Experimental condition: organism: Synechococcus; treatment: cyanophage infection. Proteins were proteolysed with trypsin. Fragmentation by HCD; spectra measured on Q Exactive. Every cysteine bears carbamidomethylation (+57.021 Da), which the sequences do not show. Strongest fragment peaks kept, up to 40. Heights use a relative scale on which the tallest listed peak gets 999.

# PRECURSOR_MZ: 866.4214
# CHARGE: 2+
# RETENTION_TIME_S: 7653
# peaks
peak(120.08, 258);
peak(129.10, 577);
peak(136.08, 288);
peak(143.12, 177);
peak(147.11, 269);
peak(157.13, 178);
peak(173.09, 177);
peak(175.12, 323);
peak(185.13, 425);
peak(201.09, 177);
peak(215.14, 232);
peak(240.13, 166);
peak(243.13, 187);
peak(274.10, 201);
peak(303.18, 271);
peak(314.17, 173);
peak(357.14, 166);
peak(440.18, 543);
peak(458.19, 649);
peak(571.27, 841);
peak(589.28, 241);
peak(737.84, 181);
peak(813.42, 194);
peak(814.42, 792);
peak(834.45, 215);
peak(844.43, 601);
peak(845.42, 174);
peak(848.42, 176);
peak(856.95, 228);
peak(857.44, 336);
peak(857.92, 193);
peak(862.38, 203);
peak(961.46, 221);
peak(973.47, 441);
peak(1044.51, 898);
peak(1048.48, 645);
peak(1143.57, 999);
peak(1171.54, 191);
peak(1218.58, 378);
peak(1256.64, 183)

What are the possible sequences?
LAEAEGISVEDDAVDAK (prob. 99%)

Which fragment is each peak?
y1-H2O at 129.10; y1 at 147.11; a2 at 157.13; b2 at 185.13; b3 at 314.17; b6 at 571.27; y8 at 862.38; y10 at 1048.48; y12 at 1218.58

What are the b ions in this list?
b2, b3 and b6.